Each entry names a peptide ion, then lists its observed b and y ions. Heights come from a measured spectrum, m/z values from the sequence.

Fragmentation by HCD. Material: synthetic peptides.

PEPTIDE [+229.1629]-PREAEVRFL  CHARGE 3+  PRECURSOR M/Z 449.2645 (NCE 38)
peak 132.1019 I=1000 "y1+"
peak 242.1657 I=210 "b2++"
peak 279.1703 I=150 "y2+"
peak 306.6870 I=110 "b3++"
peak 342.2055 I=120 "b4++"
peak 406.7268 I=720 "b5++"
peak 456.2610 I=330 "b6++"
peak 534.3398 I=470 "y4+"
peak 663.3824 I=260 "y5+"
peak 683.4038 I=170 "b4+"
peak 734.4196 I=240 "y6+"
peak 812.4464 I=60 "b5+"
peak 863.4622 I=110 "y7+"

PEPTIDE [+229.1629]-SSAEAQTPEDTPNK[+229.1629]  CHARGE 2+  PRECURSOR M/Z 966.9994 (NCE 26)
peak 587.3714 I=400 "y3+"
peak 604.3140 I=200 "b4+"
peak 675.3511 I=200 "b5+"
peak 688.4191 I=1000 "y4+"
peak 803.4097 I=400 "b6+"
peak 904.4573 I=800 "b7+"
peak 1029.5414 I=800 "y7+"
peak 1130.5891 I=400 "y8+"
peak 1245.5796 I=1000 "b10+"
peak 1329.6848 I=200 "y10+"

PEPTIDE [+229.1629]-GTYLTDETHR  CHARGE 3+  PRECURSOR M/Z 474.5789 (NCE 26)
peak 175.1190 I=110 "y1+"
peak 207.1164 I=30 "y3++"
peak 271.6377 I=30 "y4++"
peak 312.1779 I=50 "y2+"
peak 329.1512 I=100 "y5++"
peak 379.6750 I=230 "y6++"
peak 388.2393 I=140 "b2+"
peak 413.2256 I=180 "y3+"
peak 436.2170 I=40 "y7++"
peak 542.2681 I=230 "y4+"
peak 551.3027 I=1000 "b3+"
peak 657.2951 I=480 "y5+"
peak 664.3867 I=450 "b4+"
peak 758.3428 I=540 "y6+"
peak 765.4344 I=60 "b5+"
peak 871.4268 I=30 "y7+"
peak 880.4614 I=70 "b6+"
peak 1009.5040 I=20 "b7+"

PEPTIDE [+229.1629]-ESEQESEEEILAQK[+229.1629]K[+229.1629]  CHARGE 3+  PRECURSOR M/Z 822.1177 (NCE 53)
peak 359.2128 I=1000 "b1+"
peak 376.2757 I=300 "y1+"
peak 446.2448 I=550 "b2+"
peak 575.2874 I=810 "b3+"
peak 703.3460 I=450 "b4+"
peak 733.5336 I=30 "y2+"
peak 832.3886 I=260 "b5+"
peak 919.4206 I=110 "b6+"
peak 1048.4633 I=80 "b7+"
peak 1177.5059 I=60 "b8+"

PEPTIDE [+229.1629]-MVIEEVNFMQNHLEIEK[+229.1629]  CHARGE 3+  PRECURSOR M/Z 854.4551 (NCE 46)
peak 361.2107 I=540 "b1+"
peak 376.2757 I=420 "y1+"
peak 460.2791 I=710 "b2+"
peak 505.3183 I=260 "y2+"
peak 573.3632 I=500 "b3+"
peak 618.4024 I=220 "y3+"
peak 702.4058 I=630 "b4+"
peak 747.4450 I=250 "y4+"
peak 831.4484 I=1000 "b5+"
peak 860.5291 I=140 "y5+"
peak 930.5168 I=280 "b6+"
peak 997.5880 I=20 "y6+"
peak 1044.5597 I=320 "b7+"
peak 1111.6309 I=10 "y7+"
peak 1191.6281 I=60 "b8+"
peak 1322.6686 I=10 "b9+"

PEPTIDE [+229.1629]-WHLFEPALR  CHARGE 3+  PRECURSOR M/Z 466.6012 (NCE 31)
peak 175.1190 I=190 "y1+"
peak 228.6501 I=150 "y4++"
peak 277.1579 I=510 "b2++"
peak 288.2030 I=30 "y2+"
peak 333.6999 I=380 "b3++"
peak 359.2401 I=70 "y3+"
peak 407.2341 I=150 "b4++"
peak 416.2495 I=120 "b1+"
peak 456.2929 I=950 "y4+"
peak 471.7554 I=230 "b5++"
peak 491.7771 I=10 "y8++"
peak 520.2818 I=30 "b6++"
peak 553.3084 I=1000 "b2+"
peak 555.8004 I=10 "b7++"
peak 585.3355 I=360 "y5+"
peak 666.3925 I=170 "b3+"
peak 732.4039 I=560 "y6+"
peak 813.4609 I=30 "b4+"
peak 845.4880 I=70 "y7+"
peak 942.5035 I=30 "b5+"

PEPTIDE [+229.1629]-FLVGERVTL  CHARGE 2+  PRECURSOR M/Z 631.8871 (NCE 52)
peak 132.1019 I=80 "y1+"
peak 233.1496 I=70 "y2+"
peak 377.2386 I=1000 "b1+"
peak 466.2818 I=30 "b6++"
peak 488.3191 I=70 "y4+"
peak 490.3227 I=710 "b2+"
peak 589.3911 I=220 "b3+"
peak 646.4125 I=180 "b4+"
peak 674.3832 I=30 "y6+"
peak 773.4516 I=60 "y7+"
peak 775.4551 I=90 "b5+"
peak 886.5356 I=50 "y8+"

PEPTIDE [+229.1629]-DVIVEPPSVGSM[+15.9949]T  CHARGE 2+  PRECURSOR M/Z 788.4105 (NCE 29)
peak 267.1009 I=100 "y2+"
peak 345.1971 I=90 "b1+"
peak 354.1329 I=20 "y3+"
peak 411.1544 I=50 "y4+"
peak 444.2656 I=90 "b2+"
peak 510.2228 I=30 "y5+"
peak 557.3496 I=170 "b3+"
peak 656.4180 I=290 "b4+"
peak 694.3076 I=30 "y7+"
peak 785.4606 I=1000 "b5+"
peak 791.3604 I=260 "y8+"
peak 882.5134 I=50 "b6+"
peak 1066.5981 I=80 "b8+"
peak 1165.6666 I=60 "b9+"
peak 1222.6881 I=20 "b10+"

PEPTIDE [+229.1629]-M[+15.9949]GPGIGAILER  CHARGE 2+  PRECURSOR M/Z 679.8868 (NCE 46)
peak 175.1190 I=1000 "y1+"
peak 304.1616 I=110 "y2+"
peak 377.2056 I=70 "b1+"
peak 417.2456 I=100 "y3+"
peak 434.2271 I=50 "b2+"
peak 530.3297 I=60 "y4+"
peak 588.3013 I=110 "b4+"
peak 601.3668 I=60 "y5+"
peak 658.3882 I=160 "y6+"
peak 701.3854 I=20 "b5+"
peak 758.4068 I=80 "b6+"
peak 771.4723 I=60 "y7+"
peak 828.4938 I=70 "y8+"
peak 829.4440 I=80 "b7+"
peak 925.5466 I=170 "y9+"
peak 982.5680 I=310 "y10+"